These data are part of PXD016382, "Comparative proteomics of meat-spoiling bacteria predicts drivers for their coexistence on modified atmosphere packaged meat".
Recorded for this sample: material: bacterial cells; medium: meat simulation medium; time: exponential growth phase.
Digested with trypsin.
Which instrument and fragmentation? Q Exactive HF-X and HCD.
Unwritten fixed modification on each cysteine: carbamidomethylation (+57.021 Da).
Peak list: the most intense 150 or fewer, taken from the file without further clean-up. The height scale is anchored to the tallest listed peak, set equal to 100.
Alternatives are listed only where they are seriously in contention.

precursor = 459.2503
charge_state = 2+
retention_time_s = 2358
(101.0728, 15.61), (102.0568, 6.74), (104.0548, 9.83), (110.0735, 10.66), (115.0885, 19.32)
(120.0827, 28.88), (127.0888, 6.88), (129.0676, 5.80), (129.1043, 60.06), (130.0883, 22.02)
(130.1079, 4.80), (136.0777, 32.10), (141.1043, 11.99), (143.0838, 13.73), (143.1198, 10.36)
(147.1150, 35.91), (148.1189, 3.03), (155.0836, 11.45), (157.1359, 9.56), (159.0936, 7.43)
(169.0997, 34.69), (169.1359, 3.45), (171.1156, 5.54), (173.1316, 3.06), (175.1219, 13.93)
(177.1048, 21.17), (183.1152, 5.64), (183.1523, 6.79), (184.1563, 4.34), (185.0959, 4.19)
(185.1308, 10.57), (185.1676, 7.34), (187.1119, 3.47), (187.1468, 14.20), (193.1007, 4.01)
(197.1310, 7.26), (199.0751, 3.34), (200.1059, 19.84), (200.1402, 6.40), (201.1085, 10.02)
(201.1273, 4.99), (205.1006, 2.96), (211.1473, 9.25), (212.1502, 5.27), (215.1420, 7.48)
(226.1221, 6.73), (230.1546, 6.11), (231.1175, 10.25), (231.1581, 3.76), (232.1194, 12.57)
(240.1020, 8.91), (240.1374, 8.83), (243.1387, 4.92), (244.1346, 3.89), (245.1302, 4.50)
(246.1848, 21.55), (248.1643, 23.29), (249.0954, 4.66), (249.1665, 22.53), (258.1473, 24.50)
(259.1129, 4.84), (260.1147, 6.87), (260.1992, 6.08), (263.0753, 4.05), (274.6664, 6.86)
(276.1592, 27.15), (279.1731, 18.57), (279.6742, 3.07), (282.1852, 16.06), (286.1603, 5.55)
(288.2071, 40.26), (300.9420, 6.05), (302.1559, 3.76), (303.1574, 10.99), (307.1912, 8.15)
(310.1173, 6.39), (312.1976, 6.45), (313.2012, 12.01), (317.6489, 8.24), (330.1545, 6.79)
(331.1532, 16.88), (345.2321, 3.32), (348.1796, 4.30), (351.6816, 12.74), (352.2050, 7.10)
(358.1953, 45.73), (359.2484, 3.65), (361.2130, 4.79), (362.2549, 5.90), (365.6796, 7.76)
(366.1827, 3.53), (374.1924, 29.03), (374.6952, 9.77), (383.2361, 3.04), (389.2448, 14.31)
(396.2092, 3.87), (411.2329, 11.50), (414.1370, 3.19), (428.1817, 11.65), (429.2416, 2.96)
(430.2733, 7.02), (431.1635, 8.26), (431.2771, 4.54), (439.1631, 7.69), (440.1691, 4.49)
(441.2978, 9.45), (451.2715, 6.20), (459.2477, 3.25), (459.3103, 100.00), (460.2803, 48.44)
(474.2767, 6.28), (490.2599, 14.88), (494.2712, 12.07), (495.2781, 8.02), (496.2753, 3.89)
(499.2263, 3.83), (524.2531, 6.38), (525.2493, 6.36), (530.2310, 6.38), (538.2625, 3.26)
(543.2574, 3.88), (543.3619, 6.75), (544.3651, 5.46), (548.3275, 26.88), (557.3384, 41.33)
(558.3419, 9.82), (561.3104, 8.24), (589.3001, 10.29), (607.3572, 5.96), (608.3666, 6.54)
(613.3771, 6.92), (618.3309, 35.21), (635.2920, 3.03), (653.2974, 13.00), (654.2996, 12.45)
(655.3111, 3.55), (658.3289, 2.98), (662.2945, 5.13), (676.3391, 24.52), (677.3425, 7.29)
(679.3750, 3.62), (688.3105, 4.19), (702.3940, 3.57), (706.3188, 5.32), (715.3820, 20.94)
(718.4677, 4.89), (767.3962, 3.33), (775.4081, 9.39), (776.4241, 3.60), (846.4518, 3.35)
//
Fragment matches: 147.1150 = y1 +K; 246.1848 = y2 +V; 361.2130 = y3 +D; 490.2599 = y4 +E; 676.3391 = y5 +W; 775.4081 = y6 +V; 846.4518 = y7 +A; 143.0838 = b2 +AA; 129.1043 = y1-H2O; 130.0883 = y1-NH3; 658.3289 = y5-H2O; 115.0885 = a2; 459.2477 = p++; 102.0568 = immonium E; 159.0936 = immonium W; 130.1079 = y1-H2O 13C; 148.1189 = y1 13C; 677.3425 = y5 13C
First choice: AAVWEDVK (confidence 0.90)
Elemental formula: C42H64N10O13; Precursor mass error: +22.4 ppm; Share of listed intensity explained: 16%; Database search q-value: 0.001; Protein match: Phosphate ABC transporter ATP-binding protein (pstB, A0A2R7ZY39); Organism: Carnobacterium divergens
Looks chimeric with: GFPGASDLR (2+), giving 175.1219 = y1; 205.1006 = b2; 288.2071 = y2; 302.1559 = b3; 561.3104 = y5; 618.3309 = y6; 715.3820 = y7